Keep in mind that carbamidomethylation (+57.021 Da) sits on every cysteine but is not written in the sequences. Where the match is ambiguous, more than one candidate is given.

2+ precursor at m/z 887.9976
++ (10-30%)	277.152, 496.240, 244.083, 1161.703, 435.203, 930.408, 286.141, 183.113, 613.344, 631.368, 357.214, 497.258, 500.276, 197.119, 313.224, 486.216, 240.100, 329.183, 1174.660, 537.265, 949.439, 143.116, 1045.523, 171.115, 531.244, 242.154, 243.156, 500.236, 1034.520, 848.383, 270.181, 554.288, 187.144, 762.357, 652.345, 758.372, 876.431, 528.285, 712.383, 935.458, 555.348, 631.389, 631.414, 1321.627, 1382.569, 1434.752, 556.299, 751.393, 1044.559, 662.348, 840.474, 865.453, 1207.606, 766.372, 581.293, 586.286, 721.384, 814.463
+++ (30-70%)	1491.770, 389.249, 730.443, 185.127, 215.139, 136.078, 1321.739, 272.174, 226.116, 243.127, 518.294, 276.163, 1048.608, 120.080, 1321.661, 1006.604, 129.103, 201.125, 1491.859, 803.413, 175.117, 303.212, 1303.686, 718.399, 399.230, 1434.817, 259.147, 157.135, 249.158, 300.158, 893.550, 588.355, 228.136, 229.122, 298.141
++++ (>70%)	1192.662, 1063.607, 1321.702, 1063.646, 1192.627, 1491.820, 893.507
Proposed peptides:
1) IAVGLEEGLYVIELTR 0.99
Mods: none | Chemical formula: C81H135N19O25 | Monoisotopic mass: 1773.9877 Da | Precursor mass error: -3.9 ppm | Matched intensity: 32% | Backbone bonds with an ion: 13 of 15 | Source protein: Serine/threonine-protein kinase MRCK beta (Cdc42bpb, Q7TT50)
Assigned peaks: 136.078 (imm Y), 157.135 (a2), 175.117 (y1), 185.127 (b2), 270.181 (internal-VGL), 276.163 (y2), 389.249 (y3), 500.276 (y4-H2O), 518.294 (y4), 631.368 (y5), 652.345 (y11-H2O(2+)), 712.383 (b7), 730.443 (y6), 751.393 (b8-H2O), 893.507 (y7), 1006.604 (y8), 1063.607 (y9), 1174.660 (y10-H2O), 1192.662 (y10), 1303.686 (y11-H2O), 1321.702 (y11), 1491.820 (y13)

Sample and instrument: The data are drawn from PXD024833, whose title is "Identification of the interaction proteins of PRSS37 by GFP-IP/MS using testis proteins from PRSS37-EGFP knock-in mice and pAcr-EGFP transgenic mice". Taxon: Mus musculus. Sample conditions: material: testis; genotype: PRSS37-EGFP knock-in heterozygous; extract: anti-GFP immunoprecipitation. Digestion protease: trypsin. Analysis was carried out on TripleTOF 5600.